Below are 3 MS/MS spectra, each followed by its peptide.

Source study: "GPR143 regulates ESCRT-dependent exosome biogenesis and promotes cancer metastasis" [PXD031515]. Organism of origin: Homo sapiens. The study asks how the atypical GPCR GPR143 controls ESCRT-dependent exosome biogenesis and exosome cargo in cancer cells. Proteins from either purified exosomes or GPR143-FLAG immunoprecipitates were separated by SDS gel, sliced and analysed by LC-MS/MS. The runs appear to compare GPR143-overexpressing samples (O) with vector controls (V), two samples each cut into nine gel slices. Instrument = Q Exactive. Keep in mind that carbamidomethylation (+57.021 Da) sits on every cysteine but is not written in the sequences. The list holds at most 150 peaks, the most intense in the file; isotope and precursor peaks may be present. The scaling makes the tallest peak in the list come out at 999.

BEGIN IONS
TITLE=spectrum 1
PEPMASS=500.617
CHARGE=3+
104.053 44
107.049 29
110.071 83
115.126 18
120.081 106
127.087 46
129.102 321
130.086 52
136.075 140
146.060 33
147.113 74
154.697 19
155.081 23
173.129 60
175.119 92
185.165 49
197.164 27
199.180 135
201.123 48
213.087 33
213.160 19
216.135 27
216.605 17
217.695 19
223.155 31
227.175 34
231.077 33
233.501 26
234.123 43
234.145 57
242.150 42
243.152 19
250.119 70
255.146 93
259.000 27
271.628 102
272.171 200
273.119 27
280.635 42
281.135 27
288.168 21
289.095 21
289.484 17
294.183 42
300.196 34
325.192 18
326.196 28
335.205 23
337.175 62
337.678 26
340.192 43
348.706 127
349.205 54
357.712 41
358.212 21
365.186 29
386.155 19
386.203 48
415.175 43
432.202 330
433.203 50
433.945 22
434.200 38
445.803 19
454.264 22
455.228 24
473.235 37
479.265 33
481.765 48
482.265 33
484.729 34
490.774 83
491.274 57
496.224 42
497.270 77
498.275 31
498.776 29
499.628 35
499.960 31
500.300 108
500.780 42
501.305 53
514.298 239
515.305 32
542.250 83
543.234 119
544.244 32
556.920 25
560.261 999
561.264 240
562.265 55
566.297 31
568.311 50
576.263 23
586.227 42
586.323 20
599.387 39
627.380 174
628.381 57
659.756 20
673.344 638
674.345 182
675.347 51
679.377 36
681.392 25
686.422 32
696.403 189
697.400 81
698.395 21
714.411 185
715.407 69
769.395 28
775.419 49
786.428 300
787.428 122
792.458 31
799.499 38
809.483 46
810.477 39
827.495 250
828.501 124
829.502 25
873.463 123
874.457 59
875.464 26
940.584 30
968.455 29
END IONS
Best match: KIGTNLSLIQCPR - 99%
PTMs: only the fixed ones | Backbone bonds with an ion: 8 of 12 | Neutral mass: 1498.829 Da
Identified fragments: y1 (175.119), y2 (272.171), y3 (432.202), y3^2 (216.605), y4 (560.261), y4^2 (280.635), y5 (673.344), y5^2 (337.175), y6 (786.428), y7 (873.463), b5 (514.298), b6 (627.380), b7 (714.411), b7^2 (357.712), b8 (827.495), b9 (940.584), y2-NH3 (255.146), y3-NH3 (415.175), y4-H2O (542.250), y4-NH3 (543.234), y6-NH3 (769.395), b5-NH3 (497.270), b7-H2O (696.403), b7-H2O^2 (348.706), b8-H2O (809.483), a6 (599.387), a7 (686.422), a8 (799.499), int LS-CO (173.129), int LI-CO (199.180), int LS (201.123), int LI (227.175), int IQ (242.150), int GTN (273.119), int QC (289.095), int QCP (386.155), int IGTN (386.203), y4^2 iso1 (281.135), y5^2 iso1 (337.678), b7-H2O^2 iso1 (349.205), b7^2 iso1 (358.212), y3 iso1 (433.203), b5-NH3 iso1 (498.275), b5 iso1 (515.305), y4-NH3 iso1 (544.244), y4 iso1 (561.264), y4 iso2 (562.265), b6 iso1 (628.381), y5 iso1 (674.345), y5 iso2 (675.347), b7-H2O iso1 (697.400), b7-H2O iso2 (698.395), b7 iso1 (715.407), y6 iso1 (787.428), b8-H2O iso1 (810.477), b8 iso1 (828.501), b8 iso2 (829.502), y7 iso1 (874.457), y7 iso2 (875.464)

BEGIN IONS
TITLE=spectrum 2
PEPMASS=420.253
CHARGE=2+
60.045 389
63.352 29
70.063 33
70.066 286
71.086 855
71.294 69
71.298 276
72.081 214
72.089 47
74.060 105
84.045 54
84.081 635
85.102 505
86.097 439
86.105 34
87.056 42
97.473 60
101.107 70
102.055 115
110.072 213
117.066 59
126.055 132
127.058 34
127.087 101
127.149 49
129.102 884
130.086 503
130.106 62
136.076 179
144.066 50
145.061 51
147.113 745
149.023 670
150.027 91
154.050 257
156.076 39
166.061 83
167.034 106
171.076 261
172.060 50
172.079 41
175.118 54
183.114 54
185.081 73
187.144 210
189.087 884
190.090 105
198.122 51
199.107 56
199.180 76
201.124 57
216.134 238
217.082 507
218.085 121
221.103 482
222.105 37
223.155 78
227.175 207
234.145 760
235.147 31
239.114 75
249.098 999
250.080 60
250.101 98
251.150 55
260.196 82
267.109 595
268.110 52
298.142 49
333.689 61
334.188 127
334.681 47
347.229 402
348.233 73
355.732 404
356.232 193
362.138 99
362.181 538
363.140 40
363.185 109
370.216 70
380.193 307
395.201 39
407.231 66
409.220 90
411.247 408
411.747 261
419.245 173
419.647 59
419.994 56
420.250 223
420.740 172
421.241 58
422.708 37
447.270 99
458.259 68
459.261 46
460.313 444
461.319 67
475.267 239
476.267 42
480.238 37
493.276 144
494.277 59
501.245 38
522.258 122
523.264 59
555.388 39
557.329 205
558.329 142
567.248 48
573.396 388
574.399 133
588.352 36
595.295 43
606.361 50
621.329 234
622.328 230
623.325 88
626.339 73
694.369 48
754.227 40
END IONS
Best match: (+42.01)-HSILLSK - 99%
PTMs: acetylation on the N-terminus | Backbone bonds with an ion: 5 of 6 | Neutral mass: 838.491 Da
Identified fragments: y1 (147.113), y2 (234.145), y3 (347.229), y4 (460.313), y5 (573.396), b2 (267.109), b3 (380.193), b4 (493.276), b5 (606.361), y1-H2O (129.102), y1-NH3 (130.086), y2-H2O (216.134), y5-H2O (555.388), b2-H2O (249.098), b3-H2O (362.181), b4-H2O (475.267), b5-H2O (588.352), a2 (239.114), parent-H2O^2 (411.247), parent^2 (420.250), imm(S) (60.045), imm(K-NH3) (84.081), imm(L/I) (86.097), imm(K) (101.107), imm(H) (110.072), y1-H2O iso1 (130.106), y2 iso1 (235.147), b2-H2O iso1 (250.101), b2 iso1 (268.110), y3 iso1 (348.233), b3-H2O iso1 (363.185), parent-H2O^2 iso1 (411.747), y4 iso1 (461.319), b4-H2O iso1 (476.267), b4 iso1 (494.277), y5 iso1 (574.399)

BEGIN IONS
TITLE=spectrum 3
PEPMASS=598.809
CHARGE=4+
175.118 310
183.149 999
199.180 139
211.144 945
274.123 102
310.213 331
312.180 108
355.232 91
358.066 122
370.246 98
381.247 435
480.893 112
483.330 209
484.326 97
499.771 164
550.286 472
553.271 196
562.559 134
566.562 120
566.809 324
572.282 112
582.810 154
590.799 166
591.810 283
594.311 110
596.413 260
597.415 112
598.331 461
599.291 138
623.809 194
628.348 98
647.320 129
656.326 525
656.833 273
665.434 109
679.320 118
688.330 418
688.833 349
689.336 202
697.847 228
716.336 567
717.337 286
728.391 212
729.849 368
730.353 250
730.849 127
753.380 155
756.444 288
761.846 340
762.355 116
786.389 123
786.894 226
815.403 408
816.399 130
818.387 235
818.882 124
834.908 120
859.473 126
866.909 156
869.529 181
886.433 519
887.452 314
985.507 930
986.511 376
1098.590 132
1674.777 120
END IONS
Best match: KIQLLCLM(+15.99)EM(+15.99)TFTRPANHR selected as M+1 - 99%
PTMs: oxidation on M8 and oxidation on M10 | Backbone bonds with an ion: 12 of 18 | Neutral mass: 2391.207 Da (M+1 peak)
Identified fragments: y1 (175.118), y2 (312.180), y5 (594.311), y8^2 (499.771), y9^2 (550.286), y10^2 (623.809), y11^2 (688.330), y12^2 (761.846), y13^2 (818.387), b3 (370.246), b4 (483.330), b5 (596.413), b6 (756.444), b7 (869.529), y10-CH4SO^2 (591.810), y11-CH4SO^2 (656.326), y11-H2O^2 (679.320), y12-CH4SO^2 (729.849), y13-CH4SO^2 (786.389), int IQL (355.232), b4 iso1 (484.326), b5 iso1 (597.415), y11-CH4SO^2 iso1 (656.833), y11^2 iso1 (688.833), y11^2 iso2 (689.336), y12-CH4SO^2 iso1 (730.353), y12-CH4SO^2 iso2 (730.849), y12^2 iso1 (762.355), y13-CH4SO^2 iso1 (786.894), y13^2 iso1 (818.882)